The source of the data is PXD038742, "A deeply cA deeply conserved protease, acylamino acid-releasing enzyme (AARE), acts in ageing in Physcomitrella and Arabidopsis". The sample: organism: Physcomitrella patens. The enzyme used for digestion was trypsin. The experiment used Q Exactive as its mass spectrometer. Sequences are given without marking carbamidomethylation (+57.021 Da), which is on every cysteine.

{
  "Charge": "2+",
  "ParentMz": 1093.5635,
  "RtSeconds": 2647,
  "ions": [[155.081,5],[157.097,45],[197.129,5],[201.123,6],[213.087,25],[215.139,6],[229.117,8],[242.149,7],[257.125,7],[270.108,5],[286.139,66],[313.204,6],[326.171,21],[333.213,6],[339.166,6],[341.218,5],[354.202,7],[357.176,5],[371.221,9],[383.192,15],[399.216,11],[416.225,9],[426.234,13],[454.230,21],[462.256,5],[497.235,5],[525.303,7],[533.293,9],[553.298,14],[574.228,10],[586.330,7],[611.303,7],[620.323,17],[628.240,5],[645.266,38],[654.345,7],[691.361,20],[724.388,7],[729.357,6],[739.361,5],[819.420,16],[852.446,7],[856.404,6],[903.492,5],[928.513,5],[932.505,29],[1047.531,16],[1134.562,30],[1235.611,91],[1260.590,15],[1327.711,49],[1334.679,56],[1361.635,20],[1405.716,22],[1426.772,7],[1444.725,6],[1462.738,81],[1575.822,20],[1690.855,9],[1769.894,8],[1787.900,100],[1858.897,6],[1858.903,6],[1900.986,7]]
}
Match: GVELPDLGAVTSDIQASAESVK
Est. probability: 0.99
Chemical formula: C93H156N24O36
Calculated mass: 2185.1114 Da
Backbone bonds with an ion: 18 of 21
Observed mass: 2185.112 Da
Order not fixed by the main ion series: G1-V2, S20-K22
Assignments:
157.10 b2+
201.12 int(VT)
213.09 int(PD)
229.12 int(VE)
242.15 int(IQ)
286.14 b3+
326.17 int(LPD)
333.21 y3+
341.22 int(LGAV)
357.18 int(DIQ)
383.19 int(PDLG)
454.23 int(PDLGA)
462.26 y4+
533.29 y5+
553.30 int(PDLGAV)
611.30 b6+
620.32 y6+
691.36 y7+
724.39 b7+
819.42 y8+
852.45 b9+
932.51 y9+
1047.53 y10+
1134.56 y11+
1235.61 y12+
1334.68 y13+
1405.72 y14+
1444.73 y15-H2O+
1462.74 y15+
1575.82 y16+
1690.86 y17+
1769.89 y18-H2O+
1787.90 y18+
1900.99 y19+